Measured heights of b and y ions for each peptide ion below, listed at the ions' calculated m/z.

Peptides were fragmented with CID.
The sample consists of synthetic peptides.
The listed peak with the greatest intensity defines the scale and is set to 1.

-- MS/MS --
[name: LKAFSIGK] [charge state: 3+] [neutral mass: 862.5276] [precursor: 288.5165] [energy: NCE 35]
mass  norm. int.  ion
147.113  0.04  y1
159.113  0.11  y3²⁺
202.629  0.13  y4²⁺
204.134  0.60  y2
230.650  0.06  b4²⁺
242.186  0.03  b2
274.166  0.14  b5²⁺
276.163  0.02  y5²⁺
311.682  0.06  y6²⁺
317.218  1.00  y3
330.708  0.15  b6²⁺
359.218  0.02  b7²⁺
375.729  0.72  y7²⁺
404.250  0.16  y4
460.292  0.05  b4
547.324  0.05  b5

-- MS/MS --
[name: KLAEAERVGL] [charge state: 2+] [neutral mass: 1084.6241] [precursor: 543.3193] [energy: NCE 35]
mass  norm. int.  ion
189.123  0.02  y2
242.186  0.08  b2
288.192  0.01  y3
313.223  0.05  b3
399.727  0.09  b7²⁺
442.266  0.06  b4
444.293  0.10  y4
449.261  0.12  b8²⁺
477.772  0.10  b9²⁺
479.272  0.03  y9²⁺
513.303  0.05  b5
573.336  0.14  y5
642.346  0.05  b6
644.373  0.36  y6
773.415  0.27  y7
798.447  0.03  b7
844.452  1.00  y8
957.536  0.57  y9

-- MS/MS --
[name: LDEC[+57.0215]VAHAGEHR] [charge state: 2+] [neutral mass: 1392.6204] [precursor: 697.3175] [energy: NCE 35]
mass  norm. int.  ion
229.118  0.02  b2
312.178  0.25  y2
353.673  0.02  y6²⁺
358.161  0.04  b3
389.191  0.03  y7²⁺
413.182  0.03  b7²⁺
438.725  0.03  y8²⁺
441.220  0.03  y3
448.700  0.01  b8²⁺
498.242  0.28  y4
518.192  0.20  b4
569.279  0.42  y5
583.262  0.73  y10²⁺
610.262  0.03  b11²⁺
617.260  0.04  b5
640.775  0.14  y11²⁺
688.297  1.00  b6
706.338  0.43  y6
777.375  0.60  y7
825.356  0.21  b7
876.443  0.17  y8
896.393  0.24  b8
953.415  0.03  b9
1036.474  0.03  y9
1082.457  0.31  b10
1219.516  0.12  b11

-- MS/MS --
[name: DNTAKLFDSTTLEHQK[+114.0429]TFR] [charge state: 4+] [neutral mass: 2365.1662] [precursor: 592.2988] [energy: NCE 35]
mass  norm. int.  ion
212.121  0.02  y3²⁺
230.077  0.07  b2
322.187  0.02  y2
331.125  0.03  b3
333.190  0.01  y4²⁺
353.849  0.01  y7³⁺
391.544  0.03  y8³⁺
395.708  0.02  b7²⁺
397.219  0.02  y5²⁺
402.162  0.01  b4
423.235  0.04  y3
425.226  0.08  y9³⁺
453.222  0.08  b8²⁺
458.909  0.08  y10³⁺
465.749  0.14  y6²⁺
487.920  0.20  y11³⁺
496.738  0.04  b9²⁺
525.255  0.08  b14³⁺
526.262  0.13  y12³⁺
530.257  0.32  b5
547.262  0.05  b10²⁺
567.941  0.09  b15³⁺
575.285  0.16  y13³⁺
586.812  0.07  y8²⁺
612.979  0.04  y14³⁺
637.336  0.38  y9²⁺
643.341  0.05  b6
648.653  0.02  b16³⁺
654.328  0.02  b12²⁺
655.678  0.09  y15³⁺
665.373  0.05  y4
679.357  0.37  y16³⁺
682.336  0.03  b17³⁺
687.860  0.23  y10²⁺
713.039  1.00  y17³⁺
718.849  0.02  b13²⁺
731.376  0.32  y11²⁺
751.054  0.06  y18³⁺
787.378  0.04  b14²⁺
788.889  0.15  y12²⁺
790.409  0.10  b7
793.432  0.04  y5
851.408  0.01  b15²⁺
862.424  0.03  y13²⁺
905.436  0.04  b8
918.966  0.02  y14²⁺
992.468  0.02  b9

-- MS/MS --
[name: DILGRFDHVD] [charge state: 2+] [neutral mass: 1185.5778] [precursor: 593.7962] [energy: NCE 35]
mass  norm. int.  ion
229.118  0.03  b2
233.113  0.03  y2
370.172  0.04  y3
399.224  0.01  b4
423.199  0.01  y7²⁺
477.743  1.00  b8²⁺
479.741  0.16  y8²⁺
485.199  0.01  y4
527.277  0.48  b9²⁺
536.283  0.18  y9²⁺
555.325  0.03  b5
632.267  0.01  y5
702.393  0.02  b6
788.369  0.01  y6
817.420  0.16  b7
845.390  0.10  y7
954.479  0.25  b8
958.474  0.09  y8

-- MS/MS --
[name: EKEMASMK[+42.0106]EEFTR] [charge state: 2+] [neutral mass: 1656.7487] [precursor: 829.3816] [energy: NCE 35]
mass  norm. int.  ion
258.145  0.04  b2
276.167  0.04  y2
387.187  0.11  b3
423.235  0.16  y3
518.228  0.05  b4
535.253  0.01  y8²⁺
552.278  0.22  y4
553.746  0.02  b9²⁺
570.771  0.16  y9²⁺
589.265  0.08  b5
676.297  0.03  b6
681.320  0.32  y5
691.802  0.01  b11²⁺
700.813  0.03  y11²⁺
764.860  0.25  y12²⁺
807.338  0.10  b7
851.426  0.39  y6
977.443  0.09  b8
982.466  0.34  y7
1069.498  1.00  y8
1106.486  0.07  b9
1140.535  0.66  y9
1235.528  0.08  b10
1271.576  0.45  y10
1382.597  0.08  b11
1400.618  0.41  y11
1483.644  0.03  b12

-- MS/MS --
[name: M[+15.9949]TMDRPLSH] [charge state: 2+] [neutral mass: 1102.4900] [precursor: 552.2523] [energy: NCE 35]
mass  norm. int.  ion
156.077  0.14  y1
243.109  0.14  y2
249.090  0.10  b2
326.133  0.19  b5²⁺
356.193  0.05  y3
380.131  0.05  b3
428.211  0.14  y7²⁺
431.202  0.38  b7²⁺
453.246  0.24  y4
474.717  0.19  b8²⁺
478.735  0.14  y8²⁺
495.158  0.33  b4
609.347  0.33  y5
651.259  0.10  b5
724.374  0.29  y6
855.414  0.24  y7
861.396  0.38  b7
948.428  1.00  b8